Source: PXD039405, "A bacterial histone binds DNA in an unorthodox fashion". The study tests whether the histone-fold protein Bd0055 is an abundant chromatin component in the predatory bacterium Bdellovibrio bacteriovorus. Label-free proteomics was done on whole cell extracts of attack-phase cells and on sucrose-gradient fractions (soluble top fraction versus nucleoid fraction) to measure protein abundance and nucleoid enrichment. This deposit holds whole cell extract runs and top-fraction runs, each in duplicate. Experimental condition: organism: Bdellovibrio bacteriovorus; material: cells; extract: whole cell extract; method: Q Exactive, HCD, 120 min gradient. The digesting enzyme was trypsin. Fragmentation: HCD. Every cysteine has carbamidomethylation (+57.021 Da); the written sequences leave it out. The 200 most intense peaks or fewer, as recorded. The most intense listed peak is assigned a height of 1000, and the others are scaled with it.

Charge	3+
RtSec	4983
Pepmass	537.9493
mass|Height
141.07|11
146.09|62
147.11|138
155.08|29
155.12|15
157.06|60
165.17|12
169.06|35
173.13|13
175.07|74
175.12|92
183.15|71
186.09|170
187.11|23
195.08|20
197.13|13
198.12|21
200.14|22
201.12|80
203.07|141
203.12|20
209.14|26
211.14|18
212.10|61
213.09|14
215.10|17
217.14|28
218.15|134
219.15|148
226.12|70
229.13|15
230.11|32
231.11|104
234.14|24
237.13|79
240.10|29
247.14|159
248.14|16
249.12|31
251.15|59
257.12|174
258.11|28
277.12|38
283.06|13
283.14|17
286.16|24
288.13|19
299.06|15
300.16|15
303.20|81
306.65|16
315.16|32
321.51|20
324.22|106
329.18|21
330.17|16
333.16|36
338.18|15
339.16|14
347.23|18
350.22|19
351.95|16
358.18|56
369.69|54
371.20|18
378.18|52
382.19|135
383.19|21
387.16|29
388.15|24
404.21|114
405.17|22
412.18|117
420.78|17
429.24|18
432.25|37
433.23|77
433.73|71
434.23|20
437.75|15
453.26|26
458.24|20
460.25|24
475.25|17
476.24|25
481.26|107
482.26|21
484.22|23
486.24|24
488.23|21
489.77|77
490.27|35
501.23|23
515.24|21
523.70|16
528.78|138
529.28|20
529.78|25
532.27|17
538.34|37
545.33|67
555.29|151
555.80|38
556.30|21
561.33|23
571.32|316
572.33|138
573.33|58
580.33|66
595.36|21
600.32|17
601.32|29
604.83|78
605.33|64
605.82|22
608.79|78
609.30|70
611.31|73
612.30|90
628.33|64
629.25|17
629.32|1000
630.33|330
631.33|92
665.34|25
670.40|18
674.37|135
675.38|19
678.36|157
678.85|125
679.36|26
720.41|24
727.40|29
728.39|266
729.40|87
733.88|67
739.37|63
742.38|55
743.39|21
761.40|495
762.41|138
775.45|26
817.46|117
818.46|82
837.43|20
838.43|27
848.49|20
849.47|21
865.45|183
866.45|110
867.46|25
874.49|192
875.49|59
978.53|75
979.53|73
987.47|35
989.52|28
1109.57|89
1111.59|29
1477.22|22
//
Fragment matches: y6 = 629.32; y6 iso1 = 630.33; y7 = 728.39; y8 = 865.45; b3 = 257.12; int. GQ = 186.09; int. FV = 247.14; y12²⁺ = 678.36; y10²⁺ = 555.29; int. FV-CO = 219.15; y1 = 147.11; int. MLH = 382.19; y2 = 218.15; int. PQGE = 412.18; y4 = 404.21; y8 iso1 = 866.45; y9-NH3²⁺ = 481.26; int. VM = 231.11; y6 iso2 = 631.33; y6-NH3 = 612.30; y10 = 1109.57; y7 iso1 = 729.40; y2-NH3 = 201.12; int. HV = 237.13; y11²⁺ = 604.83; y8²⁺ = 433.23; y9²⁺ = 489.77; y9 = 978.53; y9 iso1 = 979.53; y6-H2O = 611.31; y8²⁺ iso1 = 433.73; int. PQ = 226.12; y13-NH3²⁺ = 733.88; y11²⁺ iso1 = 605.33; int. LH = 251.15; y13²⁺ = 742.38; int. FVM = 378.18; y10²⁺ iso1 = 555.80; int. GQF = 333.16; y9²⁺ iso1 = 490.27; y6²⁺ = 315.16; b4-NH3 = 387.16; b3-NH3 = 240.10; int. GEA = 258.11; int. HV-CO = 209.14; y8 iso2 = 867.46; b5-NH3 = 486.24; y2-H2O = 200.14; y5-NH3 = 515.24; int. PQ-CO = 198.12; y10²⁺ iso2 = 556.30; y3-H2O = 329.18; int. MLH iso1 = 383.19; int. VM-CO = 203.12; y8²⁺ iso2 = 434.23; int. PQG = 283.14; y5 = 532.27; y6-NH3²⁺ = 306.65; y3-NH3 = 330.17; a3 = 229.13; int. VP = 197.13
Sequence: AGQFVMLHVPQGEAK
ID confidence: 99%
Modifications: none; Chemical formula: C72H114N20O20S; Monoisotopic mass: 1610.8239 Da; Mass error: +1.3 ppm; Explained intensity: 54%; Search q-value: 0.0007; From protein: Phenol 2-monooxygenase (B9G79_07045, A0A1Z3N7A6); Position in protein: 39-53; Protein's organism: Bdellovibrio bacteriovorus